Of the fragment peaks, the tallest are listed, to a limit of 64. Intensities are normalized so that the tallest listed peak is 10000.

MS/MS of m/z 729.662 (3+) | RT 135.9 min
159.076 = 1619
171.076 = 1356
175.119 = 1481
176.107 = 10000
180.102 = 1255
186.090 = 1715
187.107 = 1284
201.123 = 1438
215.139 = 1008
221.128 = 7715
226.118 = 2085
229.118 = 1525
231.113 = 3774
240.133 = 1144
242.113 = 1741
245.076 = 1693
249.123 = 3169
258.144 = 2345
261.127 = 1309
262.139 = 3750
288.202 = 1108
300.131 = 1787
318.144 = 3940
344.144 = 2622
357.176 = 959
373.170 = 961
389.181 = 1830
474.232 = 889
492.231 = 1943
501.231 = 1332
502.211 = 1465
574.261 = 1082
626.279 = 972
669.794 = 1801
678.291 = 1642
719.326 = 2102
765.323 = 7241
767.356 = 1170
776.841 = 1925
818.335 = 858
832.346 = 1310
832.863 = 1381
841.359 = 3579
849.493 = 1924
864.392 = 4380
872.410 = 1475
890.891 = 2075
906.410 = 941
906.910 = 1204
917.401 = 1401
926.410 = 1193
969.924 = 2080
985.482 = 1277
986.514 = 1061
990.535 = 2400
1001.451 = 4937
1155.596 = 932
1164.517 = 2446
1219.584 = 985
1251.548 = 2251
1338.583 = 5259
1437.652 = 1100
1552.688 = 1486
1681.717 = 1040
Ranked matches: {"FTSAVEDVSSYHVSGETEDK": 0.99}
Theoretical neutral mass: 2185.9651 Da; Intensity explained: 67%
Ion assignments:
159.076 = 1619 internal SA
171.076 = 1356 ?
175.119 = 1481 ?
176.107 = 10000 ?
180.102 = 1255 ?
186.090 = 1715 ?
187.107 = 1284 internal VS
201.123 = 1438 internal VE-28
215.139 = 1008 ?
221.128 = 7715 a2
226.118 = 2085 ?
229.118 = 1525 internal VE
231.113 = 3774 b2-18
240.133 = 1144 internal SAV-18
242.113 = 1741 ?
245.076 = 1693 internal ED
249.123 = 3169 b2
258.144 = 2345 internal SAV
261.127 = 1309 ?
262.139 = 3750 y2
288.202 = 1108 ?
300.131 = 1787 ?
318.144 = 3940 b3-18
344.144 = 2622 internal VED
357.176 = 959 ?
373.170 = 961 y3-18
389.181 = 1830 b4-18
474.232 = 889 ?
492.231 = 1943 y4
501.231 = 1332 y9(2+)
502.211 = 1465 ?
574.261 = 1082 ?
626.279 = 972 y11(2+)
669.794 = 1801 y12(2+)
678.291 = 1642 y6
719.326 = 2102 y13(2+)
765.323 = 7241 y7
767.356 = 1170 ?
776.841 = 1925 y14(2+)
818.335 = 858 ?
832.346 = 1310 y15-18(2+)
832.863 = 1381 ?
841.359 = 3579 y15(2+)
849.493 = 1924 ?
864.392 = 4380 y8
872.410 = 1475 ?
890.891 = 2075 y16(2+)
906.410 = 941 ?
906.910 = 1204 ?
917.401 = 1401 y17-18(2+)
926.410 = 1193 y17(2+)
969.924 = 2080 y18(2+)
985.482 = 1277 ?
986.514 = 1061 ?
990.535 = 2400 ?
1001.451 = 4937 y9
1155.596 = 932 ?
1164.517 = 2446 y10
1219.584 = 985 ?
1251.548 = 2251 y11
1338.583 = 5259 y12
1437.652 = 1100 y13
1552.688 = 1486 y14
1681.717 = 1040 y15

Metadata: The sample is from Danio rerio. The sample: material: whole brain homogenate. The protease here was trypsin. The data come from Q Exactive.